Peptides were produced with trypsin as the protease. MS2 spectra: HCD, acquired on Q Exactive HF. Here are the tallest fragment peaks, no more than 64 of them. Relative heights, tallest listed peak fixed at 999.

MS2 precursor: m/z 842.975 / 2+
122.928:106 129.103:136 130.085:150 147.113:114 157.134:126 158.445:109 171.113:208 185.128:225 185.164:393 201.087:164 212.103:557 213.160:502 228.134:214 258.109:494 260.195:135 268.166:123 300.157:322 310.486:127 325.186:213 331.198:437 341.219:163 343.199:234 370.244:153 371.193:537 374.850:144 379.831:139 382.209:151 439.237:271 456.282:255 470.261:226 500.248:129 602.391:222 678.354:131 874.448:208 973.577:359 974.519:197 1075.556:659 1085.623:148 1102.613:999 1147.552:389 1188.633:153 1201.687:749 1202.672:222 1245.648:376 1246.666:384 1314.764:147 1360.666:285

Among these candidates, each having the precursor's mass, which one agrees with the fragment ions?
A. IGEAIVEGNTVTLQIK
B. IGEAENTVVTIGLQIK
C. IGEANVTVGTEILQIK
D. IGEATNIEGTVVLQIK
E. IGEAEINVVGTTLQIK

IGEAIVEGNTVTLQIK, option A. Matches among the b and y ions: 10 for A, 6 for B, 6 for C, 6 for D and 7 for E.

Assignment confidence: confident, 99%
Fragment assignments:
m/z 1102.613: y10
m/z 1201.687: y11
m/z 371.193: b4
m/z 258.109: internal-GEA
m/z 973.577: y9
m/z 300.157: b3
m/z 456.282: internal-TLQI
m/z 343.199: a4
m/z 602.391: y5
m/z 171.113: b2
m/z 370.244: y3-H2O
m/z 130.085: y1-NH3
m/z 1314.764: y12
m/z 129.103: y1-H2O
m/z 260.195: y2
m/z 147.113: y1